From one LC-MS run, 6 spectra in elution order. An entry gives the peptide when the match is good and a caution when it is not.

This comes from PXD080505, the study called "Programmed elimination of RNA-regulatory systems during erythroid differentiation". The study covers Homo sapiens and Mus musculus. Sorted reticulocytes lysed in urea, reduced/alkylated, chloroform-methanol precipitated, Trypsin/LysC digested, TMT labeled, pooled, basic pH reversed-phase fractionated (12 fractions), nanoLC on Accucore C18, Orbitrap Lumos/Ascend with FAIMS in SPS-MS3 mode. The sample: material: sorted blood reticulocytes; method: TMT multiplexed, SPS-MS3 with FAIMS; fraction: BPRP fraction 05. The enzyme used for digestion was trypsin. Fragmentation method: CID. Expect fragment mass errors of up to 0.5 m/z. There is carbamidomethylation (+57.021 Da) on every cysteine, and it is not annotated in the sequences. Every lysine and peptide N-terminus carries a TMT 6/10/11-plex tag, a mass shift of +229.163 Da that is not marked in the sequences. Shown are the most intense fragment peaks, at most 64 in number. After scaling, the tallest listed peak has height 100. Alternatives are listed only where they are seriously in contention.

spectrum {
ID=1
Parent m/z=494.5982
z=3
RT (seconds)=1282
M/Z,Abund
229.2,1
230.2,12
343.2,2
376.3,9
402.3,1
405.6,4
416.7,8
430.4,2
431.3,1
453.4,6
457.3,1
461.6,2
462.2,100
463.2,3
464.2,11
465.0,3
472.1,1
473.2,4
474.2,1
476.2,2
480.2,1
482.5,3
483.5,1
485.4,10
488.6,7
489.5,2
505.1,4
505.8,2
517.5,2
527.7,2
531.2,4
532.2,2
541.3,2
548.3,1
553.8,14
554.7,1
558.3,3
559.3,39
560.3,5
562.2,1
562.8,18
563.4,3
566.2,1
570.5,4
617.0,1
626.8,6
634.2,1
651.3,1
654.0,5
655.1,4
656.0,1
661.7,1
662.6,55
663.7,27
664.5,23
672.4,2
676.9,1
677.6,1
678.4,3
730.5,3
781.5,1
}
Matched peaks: 343.2 = b1 | 376.3 = y1 | 430.4 = b2 | 462.2 = y5++ | 485.4 = b6++ | 531.2 = a3 | 541.3 = b3-H2O | 553.8 = b7++ | 559.3 = b3 | 560.3 = b3 13C | 570.5 = y7++
Candidates, best first:
- LSELHCDK with a sodium ion in place of a proton (+21.982 Da); the site is not settled (90%)

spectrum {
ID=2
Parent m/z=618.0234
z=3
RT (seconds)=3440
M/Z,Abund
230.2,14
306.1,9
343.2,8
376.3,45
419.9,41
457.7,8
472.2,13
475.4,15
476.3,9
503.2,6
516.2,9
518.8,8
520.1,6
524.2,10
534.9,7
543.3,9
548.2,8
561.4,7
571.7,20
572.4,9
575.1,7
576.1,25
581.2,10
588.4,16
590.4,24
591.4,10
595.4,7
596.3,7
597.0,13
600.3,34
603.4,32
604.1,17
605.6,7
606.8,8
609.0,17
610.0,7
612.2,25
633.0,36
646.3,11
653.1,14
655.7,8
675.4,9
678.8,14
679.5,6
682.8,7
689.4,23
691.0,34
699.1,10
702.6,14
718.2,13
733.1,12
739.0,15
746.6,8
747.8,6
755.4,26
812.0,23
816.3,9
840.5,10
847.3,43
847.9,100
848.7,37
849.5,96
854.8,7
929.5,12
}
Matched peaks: 343.2 = b1 | 376.3 = y1 | 472.2 = b2 | 475.4 = y2 | 518.8 = b7++ | 534.9 = y7++ | 543.3 = b3 | 576.1 = b8++ | 588.4 = y3 | 612.2 = parent-H2O+++ | 633.0 = b9++ | 655.7 = y9++ | 689.4 = b10++ | 691.0 = y10++ | 702.6 = y4 | 739.0 = b11++ | 746.6 = y11-H2O++ | 755.4 = y11++ | 816.3 = y5
Candidates, best first:
- LEAQLTENNIVK and a sodium ion in place of a proton (+21.982 Da), position not fixed by the fragments (90%)

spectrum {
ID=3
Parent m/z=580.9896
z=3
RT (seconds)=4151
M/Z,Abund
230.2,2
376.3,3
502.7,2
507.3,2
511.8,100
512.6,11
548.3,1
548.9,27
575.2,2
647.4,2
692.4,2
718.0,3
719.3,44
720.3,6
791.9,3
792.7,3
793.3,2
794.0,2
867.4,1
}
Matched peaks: 376.3 = y1 | 507.3 = b2 | 511.8 = y7++ | 719.3 = b4 | 720.3 = b4 13C
Candidates, best first:
- NYPDPVSIIDK, carrying a sodium ion in place of a proton (+21.982 Da) at an undetermined site (30%)
- anything else (70%)

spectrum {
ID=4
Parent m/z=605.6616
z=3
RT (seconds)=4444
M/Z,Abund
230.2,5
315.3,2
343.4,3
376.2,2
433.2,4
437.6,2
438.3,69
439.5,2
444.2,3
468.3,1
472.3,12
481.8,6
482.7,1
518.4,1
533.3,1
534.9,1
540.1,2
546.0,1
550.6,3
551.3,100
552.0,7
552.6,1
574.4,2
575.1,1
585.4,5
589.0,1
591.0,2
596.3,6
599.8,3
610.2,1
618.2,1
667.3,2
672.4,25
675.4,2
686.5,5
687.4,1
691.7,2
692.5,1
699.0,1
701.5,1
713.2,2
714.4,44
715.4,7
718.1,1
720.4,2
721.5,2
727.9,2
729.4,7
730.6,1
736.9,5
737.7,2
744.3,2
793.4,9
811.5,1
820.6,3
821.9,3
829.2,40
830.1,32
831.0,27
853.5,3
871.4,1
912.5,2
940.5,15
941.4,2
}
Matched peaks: 343.4 = b1 | 433.2 = y2 | 444.2 = a2 | 472.3 = b2 | 481.8 = b6++ | 551.3 = y7++ | 585.4 = b3 | 596.3 = y3 | 599.8 = parent-H2O+++ | 672.4 = y9++ | 714.4 = b4 | 715.4 = b4 13C | 720.4 = b10++ | 736.9 = y10++ | 793.4 = b5-H2O | 853.5 = y5
Candidates, best first:
- LEIEPEWAYGK + a sodium ion in place of a proton (+21.982 Da) (site open) (90%)

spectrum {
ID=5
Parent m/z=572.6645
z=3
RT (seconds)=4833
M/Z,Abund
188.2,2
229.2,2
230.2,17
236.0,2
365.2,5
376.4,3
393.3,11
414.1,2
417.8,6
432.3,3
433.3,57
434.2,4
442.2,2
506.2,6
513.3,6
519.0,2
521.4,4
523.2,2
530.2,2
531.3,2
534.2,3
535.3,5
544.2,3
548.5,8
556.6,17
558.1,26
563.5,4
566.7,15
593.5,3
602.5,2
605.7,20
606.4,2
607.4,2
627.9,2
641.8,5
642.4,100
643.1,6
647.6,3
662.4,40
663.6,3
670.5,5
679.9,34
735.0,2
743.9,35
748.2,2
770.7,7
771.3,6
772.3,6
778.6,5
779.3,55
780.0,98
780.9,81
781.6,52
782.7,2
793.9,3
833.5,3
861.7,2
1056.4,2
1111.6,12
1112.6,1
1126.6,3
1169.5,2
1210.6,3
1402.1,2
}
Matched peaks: no assignments
Candidates, best first: not identified

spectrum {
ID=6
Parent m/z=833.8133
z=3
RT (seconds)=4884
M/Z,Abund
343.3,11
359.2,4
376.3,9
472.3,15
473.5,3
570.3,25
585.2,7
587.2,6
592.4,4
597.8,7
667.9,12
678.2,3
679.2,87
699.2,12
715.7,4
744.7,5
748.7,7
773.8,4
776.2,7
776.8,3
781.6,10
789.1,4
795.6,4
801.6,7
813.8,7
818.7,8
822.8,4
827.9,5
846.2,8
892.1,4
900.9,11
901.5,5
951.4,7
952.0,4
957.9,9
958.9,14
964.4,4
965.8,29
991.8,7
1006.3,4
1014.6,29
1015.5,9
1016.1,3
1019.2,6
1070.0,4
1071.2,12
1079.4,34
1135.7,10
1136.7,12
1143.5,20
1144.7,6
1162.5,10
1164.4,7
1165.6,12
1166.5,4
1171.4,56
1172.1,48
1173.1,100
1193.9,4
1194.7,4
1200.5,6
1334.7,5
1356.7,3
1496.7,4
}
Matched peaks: 343.3 = b1 | 359.2 = y1-NH3 | 376.3 = y1 | 472.3 = b2 | 570.3 = y3 | 585.2 = b3 | 667.9 = y7++ | 699.2 = b4 | 818.7 = y10-H2O++ | 900.9 = y11++ | 957.9 = y12++ | 965.8 = b12++ | 1014.6 = b7 or y13++ | 1079.4 = y14++ | 1165.6 = b8 | 1166.5 = b8 13C | 1171.4 = y6 | 1334.7 = y7
Candidates, best first:
- IEINFPAEYPFKPPK and a sodium ion in place of a proton (+21.982 Da), position not fixed by the fragments (90%)